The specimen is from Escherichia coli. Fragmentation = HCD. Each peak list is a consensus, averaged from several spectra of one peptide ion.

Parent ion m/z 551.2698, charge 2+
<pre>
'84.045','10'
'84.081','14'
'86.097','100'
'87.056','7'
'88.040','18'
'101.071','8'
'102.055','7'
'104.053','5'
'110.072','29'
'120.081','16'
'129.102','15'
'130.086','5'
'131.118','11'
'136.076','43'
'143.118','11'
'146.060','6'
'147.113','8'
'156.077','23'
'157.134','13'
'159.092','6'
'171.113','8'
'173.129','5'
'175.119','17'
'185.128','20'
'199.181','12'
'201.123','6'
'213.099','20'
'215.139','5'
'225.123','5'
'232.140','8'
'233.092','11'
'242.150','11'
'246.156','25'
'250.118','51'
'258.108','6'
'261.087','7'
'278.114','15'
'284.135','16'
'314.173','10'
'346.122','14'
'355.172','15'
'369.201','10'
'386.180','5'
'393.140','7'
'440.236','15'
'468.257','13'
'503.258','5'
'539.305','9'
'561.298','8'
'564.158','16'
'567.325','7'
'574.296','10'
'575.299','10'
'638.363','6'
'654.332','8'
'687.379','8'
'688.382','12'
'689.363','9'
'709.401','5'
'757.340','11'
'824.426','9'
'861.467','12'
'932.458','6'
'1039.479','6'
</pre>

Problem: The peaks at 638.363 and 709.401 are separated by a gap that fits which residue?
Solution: Peak-to-peak difference 71.038; matches alanine (A), residue mass 71.037.

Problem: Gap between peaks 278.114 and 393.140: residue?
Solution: Observed difference: 115.026. Matching residue: aspartate (D). Residue mass: 115.027.

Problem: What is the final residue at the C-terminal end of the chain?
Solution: Histidine (H).

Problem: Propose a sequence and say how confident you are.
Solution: NYDAAVLAAGH, 99%

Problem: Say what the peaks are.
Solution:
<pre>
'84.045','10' [?]
'84.081','14' [?]
'86.097','100' [imm L/I]
'87.056','7' [a1]
'88.040','18' [imm D]
'101.071','8' [?]
'102.055','7' [?]
'104.053','5' [?]
'110.072','29' [imm H]
'120.081','16' [?]
'129.102','15' [?]
'130.086','5' [?]
'131.118','11' [?]
'136.076','43' [imm Y]
'143.118','11' [int AV-CO]
'146.060','6' [?]
'147.113','8' [?]
'156.077','23' [y1]
'157.134','13' [int LA-CO]
'159.092','6' [?]
'171.113','8' [int AV]
'173.129','5' [?]
'175.119','17' [?]
'185.128','20' [int LA]
'199.181','12' [?]
'201.123','6' [?]
'213.099','20' [y2]
'215.139','5' [?]
'225.123','5' [?]
'232.140','8' [?]
'233.092','11' [?]
'242.150','11' [int AAV]
'246.156','25' [?]
'250.118','51' [a2]
'258.108','6' [int DAA]
'261.087','7' [b2-NH3]
'278.114','15' [b2]
'284.135','16' [y3]
'314.173','10' [?]
'346.122','14' [?]
'355.172','15' [y4]
'369.201','10' [?]
'386.180','5' [?]
'393.140','7' [b3]
'440.236','15' [?]
'468.257','13' [y5]
'503.258','5' [?]
'539.305','9' [?]
'561.298','8' [?]
'564.158','16' [?]
'567.325','7' [y6]
'574.296','10' [?]
'575.299','10' [?]
'638.363','6' [y7]
'654.332','8' [?]
'687.379','8' [?]
'688.382','12' [?]
'689.363','9' [?]
'709.401','5' [y8]
'757.340','11' [?]
'824.426','9' [y9]
'861.467','12' [?]
'932.458','6' [?]
'1039.479','6' [?]
</pre>

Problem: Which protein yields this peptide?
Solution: Sodium/glutamate symporter (gltS, P0AER8), residues 332 to 342.

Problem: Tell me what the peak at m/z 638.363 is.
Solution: m/z 638.363 represents y7, namely the last 7 residues (AVLAAGH), charge 1+.

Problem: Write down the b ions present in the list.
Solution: b2 and b3.